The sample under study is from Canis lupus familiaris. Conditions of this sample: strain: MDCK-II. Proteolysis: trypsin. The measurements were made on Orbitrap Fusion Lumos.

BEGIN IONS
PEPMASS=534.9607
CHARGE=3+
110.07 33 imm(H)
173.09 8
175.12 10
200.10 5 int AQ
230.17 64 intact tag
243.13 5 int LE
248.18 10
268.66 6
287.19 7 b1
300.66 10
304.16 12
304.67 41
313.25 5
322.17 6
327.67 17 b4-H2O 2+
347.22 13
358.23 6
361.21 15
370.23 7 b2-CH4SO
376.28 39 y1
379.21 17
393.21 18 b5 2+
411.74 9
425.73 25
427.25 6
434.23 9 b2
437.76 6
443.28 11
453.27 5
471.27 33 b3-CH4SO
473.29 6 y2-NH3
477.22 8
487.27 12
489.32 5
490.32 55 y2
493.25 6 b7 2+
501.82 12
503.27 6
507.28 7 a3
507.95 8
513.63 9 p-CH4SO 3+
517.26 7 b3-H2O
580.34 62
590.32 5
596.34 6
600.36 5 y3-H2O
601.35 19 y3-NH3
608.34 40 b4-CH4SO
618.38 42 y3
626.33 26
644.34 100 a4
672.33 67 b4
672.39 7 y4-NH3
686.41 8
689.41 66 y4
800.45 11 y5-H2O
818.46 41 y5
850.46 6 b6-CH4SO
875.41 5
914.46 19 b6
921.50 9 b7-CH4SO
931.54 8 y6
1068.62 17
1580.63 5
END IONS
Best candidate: [+229.1629]-GM[+15.9949]THLEAQNK[+229.1629], secure, 99%
Modified residues: a TMT 6/10/11-plex tag on the N-terminus, oxidation on M2 and a TMT 6/10/11-plex tag on K10; Share of listed intensity explained: 66%; Backbone bonds with an ion: 8 of 9; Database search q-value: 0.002; Measured neutral mass: 1601.860 Da; Peptide ends: one end was not made by the enzyme